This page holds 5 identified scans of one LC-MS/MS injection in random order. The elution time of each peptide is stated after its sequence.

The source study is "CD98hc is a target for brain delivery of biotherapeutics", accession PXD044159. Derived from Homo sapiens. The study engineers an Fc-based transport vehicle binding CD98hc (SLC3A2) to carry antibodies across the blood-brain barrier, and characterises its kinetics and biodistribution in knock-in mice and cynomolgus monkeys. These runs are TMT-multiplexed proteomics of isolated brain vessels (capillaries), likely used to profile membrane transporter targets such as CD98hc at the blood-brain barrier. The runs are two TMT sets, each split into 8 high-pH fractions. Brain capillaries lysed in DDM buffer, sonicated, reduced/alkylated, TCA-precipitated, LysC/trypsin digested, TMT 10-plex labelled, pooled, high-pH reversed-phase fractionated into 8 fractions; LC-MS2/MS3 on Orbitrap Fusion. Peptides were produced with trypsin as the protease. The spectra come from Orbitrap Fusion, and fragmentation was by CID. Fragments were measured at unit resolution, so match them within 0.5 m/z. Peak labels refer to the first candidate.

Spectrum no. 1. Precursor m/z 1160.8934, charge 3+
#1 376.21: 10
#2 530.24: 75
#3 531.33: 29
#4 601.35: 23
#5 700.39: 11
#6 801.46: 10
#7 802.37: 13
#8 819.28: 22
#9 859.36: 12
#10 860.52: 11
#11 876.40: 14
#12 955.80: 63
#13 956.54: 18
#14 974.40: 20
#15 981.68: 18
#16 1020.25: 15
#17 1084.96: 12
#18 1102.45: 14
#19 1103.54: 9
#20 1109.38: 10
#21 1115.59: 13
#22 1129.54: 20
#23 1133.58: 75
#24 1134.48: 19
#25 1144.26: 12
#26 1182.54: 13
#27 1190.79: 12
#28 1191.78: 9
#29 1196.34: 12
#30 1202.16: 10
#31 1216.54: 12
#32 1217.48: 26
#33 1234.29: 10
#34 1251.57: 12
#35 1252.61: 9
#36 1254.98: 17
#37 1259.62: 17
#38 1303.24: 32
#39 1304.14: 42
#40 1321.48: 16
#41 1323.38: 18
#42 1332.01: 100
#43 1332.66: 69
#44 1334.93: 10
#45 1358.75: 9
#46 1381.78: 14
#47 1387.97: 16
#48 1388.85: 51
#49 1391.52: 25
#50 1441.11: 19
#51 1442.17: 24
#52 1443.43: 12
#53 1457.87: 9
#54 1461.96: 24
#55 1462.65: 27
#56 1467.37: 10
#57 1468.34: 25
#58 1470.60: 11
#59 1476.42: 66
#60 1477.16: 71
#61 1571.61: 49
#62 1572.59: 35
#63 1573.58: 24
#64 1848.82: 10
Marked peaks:
y22^2+: 1332.01
y3: 530.24
b27^2+: 1476.42
y15^2+: 955.80
b15: 1571.61
b15 13C: 1572.59
y21^2+: 1303.24
y3 13C: 531.33
b25^2+: 1391.52
y24^2+: 1461.96
y4: 601.35
b8: 819.28
y7: 974.40
b26^2+: 1441.11
y20^2+: 1254.98
y23^2+: 1387.97
y16^2+: 1020.25
b9: 876.40
b11: 1102.45
b8-NH3: 802.37
b21^2+: 1115.59
b9-NH3: 859.36
y9: 1251.57
y17^2+: 1084.96
b12: 1216.54
y5: 700.39
y1: 376.21
b11 13C: 1103.54
y9 13C: 1252.61
Likeliest peptide: NSSAQAFLGPENPEEPYLDGINYNC(+57.02)VAPGK(+229.16) [99%]
RT (min): 145.5

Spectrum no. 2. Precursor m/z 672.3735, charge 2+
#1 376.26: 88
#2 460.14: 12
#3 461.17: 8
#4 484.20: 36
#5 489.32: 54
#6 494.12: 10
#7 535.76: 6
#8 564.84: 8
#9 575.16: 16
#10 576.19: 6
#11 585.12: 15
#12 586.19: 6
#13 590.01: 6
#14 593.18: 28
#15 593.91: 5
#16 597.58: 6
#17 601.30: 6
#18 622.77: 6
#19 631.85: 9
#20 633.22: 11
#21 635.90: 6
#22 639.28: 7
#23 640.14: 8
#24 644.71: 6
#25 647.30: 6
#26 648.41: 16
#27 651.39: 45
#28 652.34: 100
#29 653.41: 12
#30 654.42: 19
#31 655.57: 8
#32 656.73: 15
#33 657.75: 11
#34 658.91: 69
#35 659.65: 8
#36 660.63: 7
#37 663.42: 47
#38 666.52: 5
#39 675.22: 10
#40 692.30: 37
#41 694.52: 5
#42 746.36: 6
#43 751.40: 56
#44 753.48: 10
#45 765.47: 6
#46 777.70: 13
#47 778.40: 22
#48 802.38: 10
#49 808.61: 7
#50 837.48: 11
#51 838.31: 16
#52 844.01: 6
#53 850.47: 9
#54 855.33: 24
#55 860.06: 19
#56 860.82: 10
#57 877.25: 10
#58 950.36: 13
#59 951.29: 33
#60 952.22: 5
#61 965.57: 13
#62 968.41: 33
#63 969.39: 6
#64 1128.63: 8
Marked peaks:
y3: 652.34
y1: 376.26
y4: 751.40
y2: 489.32
parent-H2O^2+: 663.42
b6: 692.30
b8: 968.41
b5: 593.18
b7: 855.33
b7-NH3: 838.31
b5-H2O: 575.16
b8-H2O: 950.36
y6: 965.57
y3 13C: 653.41
b4: 494.12
b6-NH3: 675.22
y5: 850.47
y7^2+: 564.84
y7: 1128.63
b8 13C: 969.39
Likeliest peptide: NTYDVVYLK(+229.16) [99%]
RT (min): 82.6

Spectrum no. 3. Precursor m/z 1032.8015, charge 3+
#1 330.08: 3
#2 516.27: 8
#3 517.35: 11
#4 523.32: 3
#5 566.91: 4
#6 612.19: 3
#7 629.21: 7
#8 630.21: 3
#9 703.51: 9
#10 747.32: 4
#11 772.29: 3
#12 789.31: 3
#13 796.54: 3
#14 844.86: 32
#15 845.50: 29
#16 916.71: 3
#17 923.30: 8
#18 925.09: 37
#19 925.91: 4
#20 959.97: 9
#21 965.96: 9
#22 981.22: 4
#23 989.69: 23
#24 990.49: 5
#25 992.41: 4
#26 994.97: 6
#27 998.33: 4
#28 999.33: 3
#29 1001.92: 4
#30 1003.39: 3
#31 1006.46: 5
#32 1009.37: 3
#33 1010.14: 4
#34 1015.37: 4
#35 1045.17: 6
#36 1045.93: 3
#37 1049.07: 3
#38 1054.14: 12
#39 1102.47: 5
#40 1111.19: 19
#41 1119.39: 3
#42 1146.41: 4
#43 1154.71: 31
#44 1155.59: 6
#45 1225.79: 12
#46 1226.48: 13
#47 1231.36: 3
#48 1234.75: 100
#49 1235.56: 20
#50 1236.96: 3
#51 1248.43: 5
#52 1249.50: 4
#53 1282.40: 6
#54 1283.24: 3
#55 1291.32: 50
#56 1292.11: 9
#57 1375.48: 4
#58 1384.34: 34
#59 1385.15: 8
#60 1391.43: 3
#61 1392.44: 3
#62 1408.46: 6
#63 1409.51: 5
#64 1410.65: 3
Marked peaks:
y19^2+: 1234.75
y20^2+: 1291.32
y14^2+: 925.09
y21^2+: 1384.34
y13^2+: 844.86
y18^2+: 1154.71
y15^2+: 989.69
y17^2+: 1111.19
y19-H2O^2+: 1225.79
y16^2+: 1054.14
y7^2+: 517.35
y22^3+: 965.96
y10^2+: 703.51
y22-H2O^3+: 959.97
b4: 516.27
y21^3+: 923.30
b5: 629.21
b11: 1408.46
b11 13C: 1409.51
b10: 1248.43
y4: 747.32
b10 13C: 1249.50
y8^2+: 566.91
b9: 1119.39
b5-NH3: 612.19
b10-NH3: 1231.36
b11-NH3 13C: 1392.44
y12^2+: 796.54
b3: 330.08
y2: 523.32
b11-NH3: 1391.43
b6-NH3: 772.29
b6: 789.31
b5 13C: 630.21
Likeliest peptide: NSQWIC(+57.02)SNEEC(+57.02)PGEC(+57.02)LVTGQSHFK(+229.16) [99%]
RT (min): 94.6

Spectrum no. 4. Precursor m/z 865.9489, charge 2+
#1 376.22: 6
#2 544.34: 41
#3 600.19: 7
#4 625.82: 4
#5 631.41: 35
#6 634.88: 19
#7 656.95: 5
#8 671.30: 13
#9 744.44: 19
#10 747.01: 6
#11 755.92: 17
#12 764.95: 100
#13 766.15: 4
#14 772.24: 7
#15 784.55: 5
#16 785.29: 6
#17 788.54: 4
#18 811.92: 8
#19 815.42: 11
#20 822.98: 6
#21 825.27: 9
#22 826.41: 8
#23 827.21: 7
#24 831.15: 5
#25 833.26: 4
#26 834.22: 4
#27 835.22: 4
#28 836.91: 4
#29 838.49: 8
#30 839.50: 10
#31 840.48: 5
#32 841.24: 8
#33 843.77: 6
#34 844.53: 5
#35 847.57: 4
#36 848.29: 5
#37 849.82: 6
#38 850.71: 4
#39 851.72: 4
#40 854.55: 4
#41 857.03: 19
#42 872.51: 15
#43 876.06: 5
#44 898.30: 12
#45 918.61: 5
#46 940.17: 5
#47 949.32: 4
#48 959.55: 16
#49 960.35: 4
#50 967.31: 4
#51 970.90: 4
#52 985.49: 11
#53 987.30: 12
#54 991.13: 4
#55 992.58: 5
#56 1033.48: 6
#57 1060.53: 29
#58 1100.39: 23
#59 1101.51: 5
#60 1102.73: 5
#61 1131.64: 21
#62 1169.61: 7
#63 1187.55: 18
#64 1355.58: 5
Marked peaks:
y13^2+: 764.95
y3: 544.34
y4: 631.41
y9: 1060.53
b11: 1100.39
y10: 1131.64
parent-H2O^2+: 857.03
y11^2+: 634.88
y5: 744.44
b12: 1187.55
y13-H2O^2+: 755.92
y8: 959.55
y7: 872.51
b6: 671.30
b9-H2O: 898.30
b10: 987.30
y6: 815.42
b8-H2O: 841.24
b5: 600.19
b12-H2O: 1169.61
b7: 772.24
y1: 376.22
b14: 1355.58
b11 13C: 1101.51
y7-H2O: 854.55
Likeliest peptide: SDPYHATSGALSPAK(+229.16) [99%]
RT (min): 35.5

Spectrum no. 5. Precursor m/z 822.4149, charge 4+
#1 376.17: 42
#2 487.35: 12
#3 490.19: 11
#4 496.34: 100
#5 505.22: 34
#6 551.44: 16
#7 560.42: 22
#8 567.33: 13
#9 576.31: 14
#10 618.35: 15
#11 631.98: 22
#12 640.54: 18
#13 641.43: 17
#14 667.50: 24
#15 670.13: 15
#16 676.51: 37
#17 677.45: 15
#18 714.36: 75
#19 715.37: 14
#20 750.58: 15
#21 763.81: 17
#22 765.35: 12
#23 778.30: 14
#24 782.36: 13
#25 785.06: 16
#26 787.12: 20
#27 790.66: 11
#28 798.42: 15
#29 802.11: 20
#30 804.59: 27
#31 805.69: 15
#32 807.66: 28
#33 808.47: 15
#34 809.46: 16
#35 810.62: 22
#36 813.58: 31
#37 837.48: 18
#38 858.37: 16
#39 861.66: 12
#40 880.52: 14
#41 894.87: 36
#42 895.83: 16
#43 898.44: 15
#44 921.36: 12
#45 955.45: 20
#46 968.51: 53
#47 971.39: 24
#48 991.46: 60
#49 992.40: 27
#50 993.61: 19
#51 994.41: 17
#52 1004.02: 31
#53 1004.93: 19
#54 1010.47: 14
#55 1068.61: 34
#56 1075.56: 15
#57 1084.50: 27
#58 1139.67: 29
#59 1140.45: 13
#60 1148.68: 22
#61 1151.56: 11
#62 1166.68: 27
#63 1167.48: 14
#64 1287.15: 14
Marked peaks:
y6^2+: 496.34
b5: 714.36
y6: 991.46
y13^2+: 968.51
y1: 376.17
b12^2+: 676.51
y12^2+: 894.87
y2: 505.22
y15^2+: 1068.61
y14^2+: 1004.02
b19-H2O^2+: 1139.67
b14^2+: 807.66
y17^2+: 1166.68
b18^2+: 1084.50
y6 13C: 992.40
y7^2+: 560.42
b19^2+: 1148.68
b8: 955.45
y11^2+: 837.48
y10^2+: 763.81
b7: 898.44
b18-H2O^2+: 1075.56
y3: 618.35
b5 13C: 715.37
y20^2+: 1287.15
y4: 765.35
b10: 1151.56
Likeliest peptide: (+229.16)-VVANTPSGPVEAFDFDEYQPEM(+15.99)LEK(+229.16) [85%]; or (+229.16)-VVANTPSGPVEAFDFDEYQP(+15.99)EMLEK(+229.16) [10%]
The fragments leave the site open.
RT (min): 164.2